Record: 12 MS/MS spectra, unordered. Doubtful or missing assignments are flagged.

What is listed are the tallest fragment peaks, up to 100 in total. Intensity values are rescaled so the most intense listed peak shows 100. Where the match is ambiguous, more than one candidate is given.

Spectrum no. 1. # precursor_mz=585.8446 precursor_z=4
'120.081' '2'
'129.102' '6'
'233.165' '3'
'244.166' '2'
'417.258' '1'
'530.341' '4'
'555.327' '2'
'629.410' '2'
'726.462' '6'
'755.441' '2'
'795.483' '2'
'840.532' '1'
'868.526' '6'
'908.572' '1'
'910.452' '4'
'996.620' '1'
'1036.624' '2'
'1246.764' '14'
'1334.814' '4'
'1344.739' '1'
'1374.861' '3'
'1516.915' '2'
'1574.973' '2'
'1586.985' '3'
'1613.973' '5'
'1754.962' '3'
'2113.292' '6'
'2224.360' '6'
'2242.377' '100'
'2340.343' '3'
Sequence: RVPTTLSIKPLGAIS[Phospho]PVLNRK
ID confidence: secure
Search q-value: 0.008 | Source protein: PDZ domain-containing protein 8 (PDZD8, Q8NEN9) | Protein positions: 524-544 | Stretches of unproven order: R1-T5, L6-S7, P10-A13, I14-S15, N19-K21
Assigned peaks:
m/z 417.258: y3
m/z 530.341: y4
m/z 629.410: y5
m/z 726.462: y6
m/z 1344.739: y12
m/z 555.327: b5
m/z 755.441: b7
m/z 868.526: b8
m/z 996.620: b9
m/z 1334.814: b13
m/z 129.102: y1-H2O
m/z 795.483: y7-H3PO4
m/z 908.572: y8-H3PO4
m/z 1036.624: y10-H3PO4
m/z 1374.861: y13-H3PO4
m/z 1574.973: y15-H3PO4
m/z 120.081: b2-NH3++
m/z 1246.764: b12-NH3
m/z 1516.915: b15-H3PO4
m/z 1613.973: b16-H3PO4
m/z 840.532: a8
m/z 2340.343: precursor

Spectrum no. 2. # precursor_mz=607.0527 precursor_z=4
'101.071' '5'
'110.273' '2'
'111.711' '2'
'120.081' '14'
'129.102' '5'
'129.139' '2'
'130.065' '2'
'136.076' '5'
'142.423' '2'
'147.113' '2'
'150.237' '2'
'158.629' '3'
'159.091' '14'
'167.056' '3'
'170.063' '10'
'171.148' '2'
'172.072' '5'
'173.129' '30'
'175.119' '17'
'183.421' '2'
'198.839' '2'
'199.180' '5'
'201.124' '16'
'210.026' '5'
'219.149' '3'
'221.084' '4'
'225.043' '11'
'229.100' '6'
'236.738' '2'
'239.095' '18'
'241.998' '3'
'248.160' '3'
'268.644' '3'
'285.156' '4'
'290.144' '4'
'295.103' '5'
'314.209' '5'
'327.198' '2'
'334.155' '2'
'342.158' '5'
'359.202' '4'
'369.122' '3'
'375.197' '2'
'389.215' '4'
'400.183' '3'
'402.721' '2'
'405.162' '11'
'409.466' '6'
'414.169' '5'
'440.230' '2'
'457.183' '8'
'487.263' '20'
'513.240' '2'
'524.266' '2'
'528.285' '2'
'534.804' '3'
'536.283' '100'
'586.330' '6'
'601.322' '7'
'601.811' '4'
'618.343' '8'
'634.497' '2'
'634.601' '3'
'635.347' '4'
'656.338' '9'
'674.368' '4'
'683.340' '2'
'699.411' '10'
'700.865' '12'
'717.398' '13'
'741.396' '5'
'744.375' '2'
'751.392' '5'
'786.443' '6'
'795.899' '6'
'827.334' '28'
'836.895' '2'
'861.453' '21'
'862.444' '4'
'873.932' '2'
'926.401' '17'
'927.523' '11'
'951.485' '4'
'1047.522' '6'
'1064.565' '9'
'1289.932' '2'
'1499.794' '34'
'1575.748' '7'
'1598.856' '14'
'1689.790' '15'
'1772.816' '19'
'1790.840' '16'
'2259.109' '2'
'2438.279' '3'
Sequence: FH[Carbamidomethyl]DPDSAVVAQHLTNTVFVDR
ID confidence: outside chance
Runners-up: [Carbamidomethyl]-FHDPDSAVVAQHLTNTVFVDR (outside chance)
Same sequence; the site is what is uncertain.
Assigned peaks (first sequence):
m/z 175.119: y1
m/z 290.144: y2
m/z 389.215: y3
m/z 536.283: y4
m/z 268.644: y4++
m/z 635.347: y5
m/z 951.485: y8
m/z 1064.565: y9
m/z 601.322: y10++
m/z 700.865: y12++
m/z 1499.794: y13
m/z 1598.856: y14
m/z 342.158: b2
m/z 457.183: b3
m/z 827.334: b7
m/z 414.169: b7++
m/z 926.401: b8
m/z 513.240: b9++
m/z 1575.748: b14
m/z 1689.790: b15
m/z 1790.840: b16
m/z 656.338: y11-H2O++
m/z 741.396: y13-H2O++
m/z 405.162: b7-H2O++
m/z 836.895: b15-NH3++
m/z 1772.816: b16-H2O
m/z 173.129: internal TV-CO
m/z 201.124: internal TV
m/z 101.071: Imm-Q
m/z 120.081: Imm-F

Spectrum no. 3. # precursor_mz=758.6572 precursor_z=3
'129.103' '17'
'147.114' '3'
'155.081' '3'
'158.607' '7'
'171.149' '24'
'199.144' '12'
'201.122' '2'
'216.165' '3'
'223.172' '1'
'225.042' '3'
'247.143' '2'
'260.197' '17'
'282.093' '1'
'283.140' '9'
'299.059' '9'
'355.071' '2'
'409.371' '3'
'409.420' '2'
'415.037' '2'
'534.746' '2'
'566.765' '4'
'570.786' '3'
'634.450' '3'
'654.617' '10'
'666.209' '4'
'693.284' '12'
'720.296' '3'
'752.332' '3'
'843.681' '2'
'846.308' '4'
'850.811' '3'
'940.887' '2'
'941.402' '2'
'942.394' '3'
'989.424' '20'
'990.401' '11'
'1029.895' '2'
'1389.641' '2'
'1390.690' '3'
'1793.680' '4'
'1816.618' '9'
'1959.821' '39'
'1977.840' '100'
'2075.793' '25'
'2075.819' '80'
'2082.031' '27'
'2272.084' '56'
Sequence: VVPGQFDDADSSDS[Phospho]ENRDLK
ID confidence: favoured
Runners-up: VVPGQFDDADSS[Phospho]DSENRDLK (outside chance); VVPGQFDDADS[Phospho]SDSENRDLK (outside chance)
Same sequence; the site is what is uncertain.
Source protein: Serine/threonine-protein kinase RIO1 (RIOK1, Q9BRS2) | Protein positions: 11-30
Assigned peaks (first sequence):
m/z 147.114: y1
m/z 260.197: y2
m/z 941.402: y7
m/z 1793.680: y15
m/z 2075.819: y18
m/z 199.144: b2
m/z 129.103: y1-H2O
m/z 566.765: y10-H3PO4++
m/z 940.887: y17-H3PO4++
m/z 1977.840: y18-H3PO4
m/z 989.424: y18-H3PO4++
m/z 1029.895: y18-NH3++
m/z 171.149: a2
m/z 155.081: internal PG
m/z 283.140: internal PGQ

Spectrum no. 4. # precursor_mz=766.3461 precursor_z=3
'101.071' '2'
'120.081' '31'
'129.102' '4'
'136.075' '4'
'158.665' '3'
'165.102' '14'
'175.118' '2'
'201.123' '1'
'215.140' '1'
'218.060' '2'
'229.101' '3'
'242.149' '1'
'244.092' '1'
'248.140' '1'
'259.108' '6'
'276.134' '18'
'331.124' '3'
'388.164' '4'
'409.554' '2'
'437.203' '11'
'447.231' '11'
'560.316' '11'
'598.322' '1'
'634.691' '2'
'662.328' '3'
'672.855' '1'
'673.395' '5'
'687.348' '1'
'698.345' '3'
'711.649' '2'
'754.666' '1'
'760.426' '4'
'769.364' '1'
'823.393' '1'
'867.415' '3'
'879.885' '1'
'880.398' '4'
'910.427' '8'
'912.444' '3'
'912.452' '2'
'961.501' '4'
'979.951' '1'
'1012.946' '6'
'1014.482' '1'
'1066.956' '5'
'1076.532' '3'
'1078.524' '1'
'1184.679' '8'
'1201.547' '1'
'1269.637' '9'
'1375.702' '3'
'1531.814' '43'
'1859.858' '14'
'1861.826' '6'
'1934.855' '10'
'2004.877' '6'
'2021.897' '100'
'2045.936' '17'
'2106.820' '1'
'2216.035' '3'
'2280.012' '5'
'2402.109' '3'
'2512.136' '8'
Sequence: FQSDSSSYPTVDSNSLLGQSR with a sodium ion in place of a proton (+21.982 Da); the site is not settled
ID confidence: probable
Source protein: Serine/arginine repetitive matrix protein 2 (SRRM2, Q9UQ35) | Protein positions: 1138-1158
Assigned peaks:
m/z 175.118: y1
m/z 447.231: y4
m/z 560.316: y5
m/z 673.395: y6
m/z 760.426: y7
m/z 961.501: y9
m/z 698.345: y13++
m/z 823.393: y15++
m/z 910.427: y17++
m/z 1934.855: y18
m/z 2021.897: y19
m/z 276.134: b2
m/z 2004.877: y19-NH3
m/z 1066.956: y20-NH3++
m/z 259.108: b2-NH3
m/z 248.140: a2
m/z 201.123: internal TV
m/z 331.124: internal QSD
m/z 101.071: Imm-Q
m/z 120.081: Imm-F
m/z 136.075: Imm-Y

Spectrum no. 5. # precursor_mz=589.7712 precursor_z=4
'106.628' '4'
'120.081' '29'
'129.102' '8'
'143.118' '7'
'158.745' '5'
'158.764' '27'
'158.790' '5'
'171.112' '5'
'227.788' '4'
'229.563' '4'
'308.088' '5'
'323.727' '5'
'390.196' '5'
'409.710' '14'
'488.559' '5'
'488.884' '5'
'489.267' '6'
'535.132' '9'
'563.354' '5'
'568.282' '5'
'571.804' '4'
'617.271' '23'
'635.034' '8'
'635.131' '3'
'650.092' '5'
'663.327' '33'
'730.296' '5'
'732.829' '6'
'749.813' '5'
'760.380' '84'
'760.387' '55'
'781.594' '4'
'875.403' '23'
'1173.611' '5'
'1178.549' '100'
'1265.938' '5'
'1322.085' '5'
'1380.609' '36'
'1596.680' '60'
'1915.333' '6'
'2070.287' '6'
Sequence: VAMNKEHHN[Deamidated]GNFTDPSSVNEK
ID confidence: favoured
Runners-up: VAMNKEHHNGN[Deamidated]FTDPSSVNEK (outside chance); VAMN[Deamidated]KEHHNGNFTDPSSVNEK (outside chance)
Same sequence; the site is what is uncertain.
Source protein: Vacuole membrane protein 1 (VMP1, Q96GC9) | Protein positions: 13-33
Assigned peaks (first sequence):
m/z 390.196: y3
m/z 489.267: y4
m/z 663.327: y6
m/z 760.380: y7
m/z 875.403: y8
m/z 171.112: b2
m/z 617.271: b11++
m/z 1380.609: b12
m/z 1596.680: b14
m/z 129.102: y1-H2O
m/z 143.118: a2
m/z 120.081: Imm-F

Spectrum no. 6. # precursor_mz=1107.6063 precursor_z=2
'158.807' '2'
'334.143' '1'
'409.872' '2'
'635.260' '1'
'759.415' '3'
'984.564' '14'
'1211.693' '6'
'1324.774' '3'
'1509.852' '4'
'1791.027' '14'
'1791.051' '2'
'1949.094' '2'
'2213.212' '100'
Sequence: TYSAPAINAIQVPKPFSGPVR isolated at M+1
ID confidence: probable
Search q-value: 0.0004 | Source protein: Isoform 1b of Oxysterol-binding protein-related protein 3 (OSBPL3, Q9H4L5-2) | Protein positions: 249-269 | Stretches of unproven order: T1-Y2, S3-A4, P5-I7, N8-A9, Q11-V12, P13-K14, P15-R21
Assigned peaks:
m/z 759.415: y7
m/z 984.564: y9
m/z 1211.693: y11
m/z 1324.774: y12
m/z 1509.852: y14
m/z 1791.027: y17
m/z 1949.094: y19
m/z 334.143: b3-H2O
m/z 2213.212: precursor

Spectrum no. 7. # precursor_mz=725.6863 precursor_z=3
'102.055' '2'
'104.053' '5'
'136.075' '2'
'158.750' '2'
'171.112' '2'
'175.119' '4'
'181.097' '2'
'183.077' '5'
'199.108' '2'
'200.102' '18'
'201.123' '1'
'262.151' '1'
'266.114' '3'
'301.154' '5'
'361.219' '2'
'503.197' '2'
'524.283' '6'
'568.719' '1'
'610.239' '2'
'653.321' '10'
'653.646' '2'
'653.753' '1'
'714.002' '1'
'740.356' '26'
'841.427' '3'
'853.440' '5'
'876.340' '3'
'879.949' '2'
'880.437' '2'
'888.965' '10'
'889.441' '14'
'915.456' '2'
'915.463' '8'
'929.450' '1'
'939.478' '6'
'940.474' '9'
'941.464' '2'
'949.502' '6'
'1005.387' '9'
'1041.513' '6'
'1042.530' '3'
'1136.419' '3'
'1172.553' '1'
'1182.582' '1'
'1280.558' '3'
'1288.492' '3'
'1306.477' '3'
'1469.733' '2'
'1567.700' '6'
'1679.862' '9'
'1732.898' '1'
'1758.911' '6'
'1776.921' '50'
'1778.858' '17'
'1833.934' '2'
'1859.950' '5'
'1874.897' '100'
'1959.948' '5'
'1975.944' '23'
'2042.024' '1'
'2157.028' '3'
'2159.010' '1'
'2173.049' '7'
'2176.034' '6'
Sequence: AQTPPISSLPTS[Phospho]PSDEVGRR
ID confidence: favoured
Runners-up: AQTPPISSLPT[Phospho]SPSDEVGRR (outside chance)
Same sequence; the site is what is uncertain.
Source protein: Probable E3 ubiquitin-protein ligase HERC1 (HERC1, Q15751) | Protein positions: 2699-2718
Assigned peaks (first sequence):
m/z 175.119: y1
m/z 915.463: y8
m/z 1280.558: y11
m/z 1567.700: y14
m/z 1874.897: y17
m/z 1975.944: y18
m/z 200.102: b2
m/z 301.154: b3
m/z 1182.582: y11-H3PO4
m/z 1469.733: y14-H3PO4
m/z 1679.862: y16-H3PO4
m/z 1776.921: y17-H3PO4
m/z 888.965: y17-H3PO4++
m/z 939.478: y18-H3PO4++
m/z 183.077: b2-NH3
m/z 171.112: internal TP-CO
m/z 181.097: internal TP-H2O
m/z 199.108: internal TP
m/z 201.123: internal IS
m/z 102.055: Imm-E

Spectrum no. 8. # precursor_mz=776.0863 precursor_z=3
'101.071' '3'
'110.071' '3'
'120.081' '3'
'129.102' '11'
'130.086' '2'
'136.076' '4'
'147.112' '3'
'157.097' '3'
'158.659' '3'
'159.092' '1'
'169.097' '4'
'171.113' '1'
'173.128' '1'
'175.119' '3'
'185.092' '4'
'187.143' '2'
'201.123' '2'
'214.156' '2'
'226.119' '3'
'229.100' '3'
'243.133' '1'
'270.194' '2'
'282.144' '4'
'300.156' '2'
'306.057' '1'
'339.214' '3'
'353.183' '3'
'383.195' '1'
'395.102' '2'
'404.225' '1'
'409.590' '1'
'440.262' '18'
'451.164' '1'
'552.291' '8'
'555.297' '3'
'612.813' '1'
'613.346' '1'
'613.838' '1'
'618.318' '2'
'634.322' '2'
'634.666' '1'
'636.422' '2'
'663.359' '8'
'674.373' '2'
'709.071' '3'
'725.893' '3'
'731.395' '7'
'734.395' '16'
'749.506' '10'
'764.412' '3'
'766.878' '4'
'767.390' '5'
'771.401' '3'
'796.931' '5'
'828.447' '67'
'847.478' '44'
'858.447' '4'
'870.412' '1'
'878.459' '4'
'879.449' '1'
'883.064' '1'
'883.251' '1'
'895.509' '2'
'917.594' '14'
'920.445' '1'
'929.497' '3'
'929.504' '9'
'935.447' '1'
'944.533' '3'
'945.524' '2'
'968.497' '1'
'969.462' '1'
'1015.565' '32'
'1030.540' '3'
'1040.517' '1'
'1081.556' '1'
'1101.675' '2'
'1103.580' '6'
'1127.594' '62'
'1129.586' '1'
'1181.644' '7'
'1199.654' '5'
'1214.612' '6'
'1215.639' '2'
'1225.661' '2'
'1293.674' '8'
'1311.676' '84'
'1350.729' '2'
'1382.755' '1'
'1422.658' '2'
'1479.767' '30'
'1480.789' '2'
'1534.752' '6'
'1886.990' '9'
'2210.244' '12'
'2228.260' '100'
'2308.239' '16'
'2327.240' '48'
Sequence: RLS[Phospho]LLALPAPSPTTPGPHPPAR
ID confidence: secure
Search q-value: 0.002 | Source protein: Membrane-associated phosphatidylinositol transfer protein 2 (PITPNM2, Q9BZ72) | Protein positions: 870-891 | Stretches of unproven order: R1-L2, P10-S11, P17-H18, P19-A21
Assigned peaks:
m/z 175.119: y1
m/z 440.262: y4
m/z 674.373: y6
m/z 731.395: y7
m/z 828.447: y8
m/z 929.497: y9
m/z 1030.540: y10
m/z 1127.594: y11
m/z 1311.676: y13
m/z 1479.767: y15
m/z 796.931: y16++
m/z 945.524: y19++
m/z 270.194: b2
m/z 663.359: b5
m/z 734.395: b6
m/z 847.478: b7
m/z 944.533: b8
m/z 1015.565: b9
m/z 1199.654: b11
m/z 1886.990: b18
m/z 555.297: y11-H2O++
m/z 1293.674: y13-H2O
m/z 339.214: b3-H3PO4
m/z 636.422: b6-H3PO4
m/z 749.506: b7-H3PO4
m/z 917.594: b9-H3PO4
m/z 1101.675: b11-H3PO4
m/z 1181.644: b11-H2O
m/z 1480.789: b14-H2O
m/z 157.097: internal PS-CO
m/z 169.097: internal PA
m/z 185.092: internal PS
m/z 282.144: internal PSP
m/z 300.156: internal PTT
m/z 353.183: internal PAPS
m/z 383.195: internal PSPT
m/z 110.071: Imm-H

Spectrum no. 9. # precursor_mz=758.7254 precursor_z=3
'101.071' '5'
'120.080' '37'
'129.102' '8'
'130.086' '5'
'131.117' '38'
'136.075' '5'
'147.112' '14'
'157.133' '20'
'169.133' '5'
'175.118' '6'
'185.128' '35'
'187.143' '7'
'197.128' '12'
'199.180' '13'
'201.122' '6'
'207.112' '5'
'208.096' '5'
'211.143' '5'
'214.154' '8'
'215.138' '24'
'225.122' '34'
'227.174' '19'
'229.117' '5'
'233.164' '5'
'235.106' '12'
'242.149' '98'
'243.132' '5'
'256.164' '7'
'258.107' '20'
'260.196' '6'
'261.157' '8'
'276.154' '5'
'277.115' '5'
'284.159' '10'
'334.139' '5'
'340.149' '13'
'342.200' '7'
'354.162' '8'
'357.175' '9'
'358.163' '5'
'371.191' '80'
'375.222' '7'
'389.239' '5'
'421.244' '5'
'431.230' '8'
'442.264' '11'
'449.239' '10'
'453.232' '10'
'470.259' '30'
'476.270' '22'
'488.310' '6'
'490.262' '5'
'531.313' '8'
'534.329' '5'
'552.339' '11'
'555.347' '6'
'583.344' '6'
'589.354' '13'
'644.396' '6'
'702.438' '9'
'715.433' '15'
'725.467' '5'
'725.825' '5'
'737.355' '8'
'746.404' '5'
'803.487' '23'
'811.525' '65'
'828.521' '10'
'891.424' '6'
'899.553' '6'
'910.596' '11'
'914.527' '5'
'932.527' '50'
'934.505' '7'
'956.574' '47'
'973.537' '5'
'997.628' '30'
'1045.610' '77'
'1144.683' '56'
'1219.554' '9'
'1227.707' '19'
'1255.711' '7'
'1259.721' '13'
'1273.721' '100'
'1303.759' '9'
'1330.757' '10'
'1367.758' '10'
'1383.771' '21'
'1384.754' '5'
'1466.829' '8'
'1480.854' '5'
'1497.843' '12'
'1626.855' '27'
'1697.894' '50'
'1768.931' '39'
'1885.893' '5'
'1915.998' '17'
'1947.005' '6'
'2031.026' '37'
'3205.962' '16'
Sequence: ELDFAAC[Carbamidomethyl]VEERLDGVIPLAR isolated at M+1
ID confidence: secure
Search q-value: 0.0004 | Source protein: Syntabulin (SYBU, Q9NX95) | Protein positions: 576-595 | Stretches of unproven order: E1-L2, R11-D13, G14-A19
Assigned peaks:
m/z 175.118: y1
m/z 725.467: y7
m/z 555.347: y10++
m/z 1367.758: y12
m/z 1466.829: y13
m/z 1626.855: y14
m/z 1697.894: y15
m/z 1768.931: y16
m/z 1915.998: y17
m/z 2031.026: y18
m/z 243.132: b2
m/z 358.163: b3
m/z 225.122: b2-H2O
m/z 340.149: b3-H2O
m/z 215.138: a2
m/z 120.080: Imm-F

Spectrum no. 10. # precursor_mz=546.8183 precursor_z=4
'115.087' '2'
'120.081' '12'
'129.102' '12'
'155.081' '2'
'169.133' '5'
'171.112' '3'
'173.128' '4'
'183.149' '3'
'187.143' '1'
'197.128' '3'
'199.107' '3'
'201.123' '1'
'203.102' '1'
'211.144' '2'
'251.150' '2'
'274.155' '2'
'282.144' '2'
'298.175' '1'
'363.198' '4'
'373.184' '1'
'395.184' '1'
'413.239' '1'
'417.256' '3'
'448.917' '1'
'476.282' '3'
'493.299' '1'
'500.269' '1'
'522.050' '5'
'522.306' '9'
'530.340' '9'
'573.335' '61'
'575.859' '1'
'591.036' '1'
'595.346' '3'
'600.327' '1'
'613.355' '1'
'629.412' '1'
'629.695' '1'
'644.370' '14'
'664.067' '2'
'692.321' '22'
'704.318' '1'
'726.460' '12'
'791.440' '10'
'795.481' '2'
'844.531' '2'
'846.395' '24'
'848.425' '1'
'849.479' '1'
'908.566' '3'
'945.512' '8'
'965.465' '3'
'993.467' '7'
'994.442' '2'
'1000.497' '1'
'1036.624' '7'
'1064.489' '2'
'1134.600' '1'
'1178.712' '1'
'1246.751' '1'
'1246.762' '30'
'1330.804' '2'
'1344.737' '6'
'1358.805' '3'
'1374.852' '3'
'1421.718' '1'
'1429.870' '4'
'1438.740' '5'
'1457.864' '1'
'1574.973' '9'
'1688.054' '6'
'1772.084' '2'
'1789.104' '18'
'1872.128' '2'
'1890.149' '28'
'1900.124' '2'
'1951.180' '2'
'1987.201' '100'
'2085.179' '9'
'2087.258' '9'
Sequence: VPTTLSIKPLGAIS[Phospho]PVLNRK
ID confidence: secure
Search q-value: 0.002 | Source protein: PDZ domain-containing protein 8 (PDZD8, Q8NEN9) | Protein positions: 525-544 | Stretches of unproven order: T4-K8, P9-L10, G11-A12, I13-S14, N18-K20
Assigned peaks:
m/z 417.256: y3
m/z 530.340: y4
m/z 629.412: y5
m/z 726.460: y6
m/z 1134.600: y10
m/z 1344.737: y12
m/z 448.917: y12+++
m/z 629.695: y17+++
m/z 2085.179: y19
m/z 522.050: y19++++
m/z 197.128: b2
m/z 298.175: b3
m/z 1178.712: b12
m/z 129.102: y1-H2O
m/z 795.481: y7-H3PO4
m/z 908.566: y8-H3PO4
m/z 1036.624: y10-H3PO4
m/z 1246.762: y12-H3PO4
m/z 1374.852: y13-H3PO4
m/z 1574.973: y15-H3PO4
m/z 1688.054: y16-H3PO4
m/z 844.531: y16-H3PO4++
m/z 1789.104: y17-H3PO4
m/z 1890.149: y18-H3PO4
m/z 1987.201: y19-H3PO4
m/z 1457.864: b15-H3PO4
m/z 169.133: a2
m/z 171.112: internal LG
m/z 173.128: internal LS-CO
m/z 183.149: internal PL-CO
m/z 199.107: internal PT
m/z 201.123: internal LS
m/z 203.102: internal TT
m/z 211.144: internal PL
m/z 413.239: internal PTTL
m/z 500.269: internal PTTLS
m/z 613.355: internal PTTLSI
m/z 522.306: y19++++ iso1

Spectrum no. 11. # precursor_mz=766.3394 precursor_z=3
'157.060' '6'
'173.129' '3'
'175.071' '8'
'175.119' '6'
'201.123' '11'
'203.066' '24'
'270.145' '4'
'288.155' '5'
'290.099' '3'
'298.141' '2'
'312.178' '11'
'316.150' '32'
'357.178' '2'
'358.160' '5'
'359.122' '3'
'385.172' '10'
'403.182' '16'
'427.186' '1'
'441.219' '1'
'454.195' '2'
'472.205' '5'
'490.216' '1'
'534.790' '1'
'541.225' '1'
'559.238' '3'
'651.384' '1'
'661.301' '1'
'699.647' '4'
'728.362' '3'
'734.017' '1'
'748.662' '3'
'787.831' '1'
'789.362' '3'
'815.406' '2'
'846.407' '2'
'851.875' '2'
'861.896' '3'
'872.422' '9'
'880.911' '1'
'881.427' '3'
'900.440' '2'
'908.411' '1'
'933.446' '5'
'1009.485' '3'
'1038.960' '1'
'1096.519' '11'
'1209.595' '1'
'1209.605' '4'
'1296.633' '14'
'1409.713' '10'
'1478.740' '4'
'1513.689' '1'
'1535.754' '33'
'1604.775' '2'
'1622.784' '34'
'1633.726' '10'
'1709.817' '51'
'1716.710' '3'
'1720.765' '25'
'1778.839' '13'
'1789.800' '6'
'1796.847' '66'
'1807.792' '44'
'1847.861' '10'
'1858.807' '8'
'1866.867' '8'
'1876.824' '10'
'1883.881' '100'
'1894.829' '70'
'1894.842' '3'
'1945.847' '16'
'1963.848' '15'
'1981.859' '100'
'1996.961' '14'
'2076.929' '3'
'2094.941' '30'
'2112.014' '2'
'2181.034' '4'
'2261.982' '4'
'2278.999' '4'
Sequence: SDLSSSSGS[Phospho]LSLSHGSSSLEHR
ID confidence: probable
Runners-up: SDLSSSS[Phospho]GSLSLSHGSSSLEHR (outside chance)
Same sequence; the site is what is uncertain.
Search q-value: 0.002 | Source protein: Rho guanine nucleotide exchange factor 10 (ARHGEF10, O15013) | Protein positions: 1279-1300 | Stretches of unproven order: S1-D2, G8-S9, S17-L19
Assigned peaks (first sequence):
m/z 175.119: y1
m/z 312.178: y2
m/z 441.219: y3
m/z 728.362: y6
m/z 815.406: y7
m/z 872.422: y8
m/z 1009.485: y9
m/z 1096.519: y10
m/z 1209.595: y11
m/z 1296.633: y12
m/z 1409.713: y13
m/z 1633.726: y15
m/z 1720.765: y16
m/z 1807.792: y17
m/z 1894.829: y18
m/z 1981.859: y19
m/z 2094.941: y20
m/z 203.066: b2
m/z 316.150: b3
m/z 403.182: b4
m/z 490.216: b5
m/z 1478.740: y14-H3PO4
m/z 1535.754: y15-H3PO4
m/z 1622.784: y16-H3PO4
m/z 851.875: y16-H2O++
m/z 1709.817: y17-H3PO4
m/z 1789.800: y17-H2O
m/z 1796.847: y18-H3PO4
m/z 1876.824: y18-H2O
m/z 1883.881: y19-H3PO4
m/z 1963.848: y19-H2O
m/z 1996.961: y20-H3PO4
m/z 2076.929: y20-H2O
m/z 298.141: b3-H2O
m/z 385.172: b4-H2O
m/z 472.205: b5-H2O
m/z 559.238: b6-H2O
m/z 175.071: a2
m/z 288.155: a3
m/z 173.129: internal LS-CO
m/z 201.123: internal LS

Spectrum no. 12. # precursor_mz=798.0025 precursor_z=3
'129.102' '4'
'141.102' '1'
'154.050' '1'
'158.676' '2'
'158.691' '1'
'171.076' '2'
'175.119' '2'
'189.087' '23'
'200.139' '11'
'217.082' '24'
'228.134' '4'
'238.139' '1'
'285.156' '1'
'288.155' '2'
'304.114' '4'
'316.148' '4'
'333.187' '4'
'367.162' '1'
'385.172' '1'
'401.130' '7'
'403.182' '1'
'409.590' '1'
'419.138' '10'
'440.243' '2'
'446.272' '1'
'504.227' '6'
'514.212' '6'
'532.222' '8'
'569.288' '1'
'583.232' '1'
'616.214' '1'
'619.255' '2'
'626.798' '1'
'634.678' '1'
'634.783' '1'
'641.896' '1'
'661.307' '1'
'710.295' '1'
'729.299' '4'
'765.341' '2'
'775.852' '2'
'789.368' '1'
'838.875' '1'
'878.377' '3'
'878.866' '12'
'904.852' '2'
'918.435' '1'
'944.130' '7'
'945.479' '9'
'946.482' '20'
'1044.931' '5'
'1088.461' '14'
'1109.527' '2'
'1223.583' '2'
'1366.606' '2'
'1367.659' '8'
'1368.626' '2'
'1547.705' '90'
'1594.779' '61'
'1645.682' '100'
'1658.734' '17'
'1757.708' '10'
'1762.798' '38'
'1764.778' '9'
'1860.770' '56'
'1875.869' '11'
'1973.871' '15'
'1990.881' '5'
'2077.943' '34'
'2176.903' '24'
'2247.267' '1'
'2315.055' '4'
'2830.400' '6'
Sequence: SESDLSQPES[Phospho]DEEGYALSGRR
ID confidence: secure
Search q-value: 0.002 | Source protein: Probable E3 ubiquitin-protein ligase HERC1 (HERC1, Q15751) | Protein positions: 1512-1532 | Stretches of unproven order: S1-E2, P8-E9, G14-L17, S18-R20
Assigned peaks:
m/z 175.119: y1
m/z 238.139: y4++
m/z 440.243: y8++
m/z 569.288: y10++
m/z 626.798: y11++
m/z 710.295: y12++
m/z 1645.682: y14
m/z 1860.770: y16
m/z 1973.871: y17
m/z 1044.931: y18++
m/z 1088.461: y19++
m/z 217.082: b2
m/z 304.114: b3
m/z 419.138: b4
m/z 532.222: b5
m/z 619.255: b6
m/z 661.307: y12-H3PO4++
m/z 1547.705: y14-H3PO4
m/z 878.377: y15-H2O++
m/z 878.866: y15-NH3++
m/z 1762.798: y16-H3PO4
m/z 1875.869: y17-H3PO4
m/z 1990.881: y18-H3PO4
m/z 2077.943: y19-H3PO4
m/z 401.130: b4-H2O
m/z 514.212: b5-H2O
m/z 729.299: b7-H2O
m/z 189.087: a2
m/z 504.227: a5
m/z 765.341: precursor-H3PO4+++
m/z 316.148: internal SDL
m/z 403.182: internal SDLS

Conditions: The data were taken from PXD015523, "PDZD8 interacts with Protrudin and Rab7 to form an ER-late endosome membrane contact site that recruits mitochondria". Sampled organism(s): Homo sapiens. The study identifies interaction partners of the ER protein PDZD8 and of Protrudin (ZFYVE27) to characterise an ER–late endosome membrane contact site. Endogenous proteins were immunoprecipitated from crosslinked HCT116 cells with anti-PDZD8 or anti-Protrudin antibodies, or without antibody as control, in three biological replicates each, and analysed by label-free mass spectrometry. The digesting enzyme was trypsin. These spectra were measured on Q Exactive Plus. Fragment m/z values are singly charged equivalents where a charge could be assigned, and as recorded otherwise.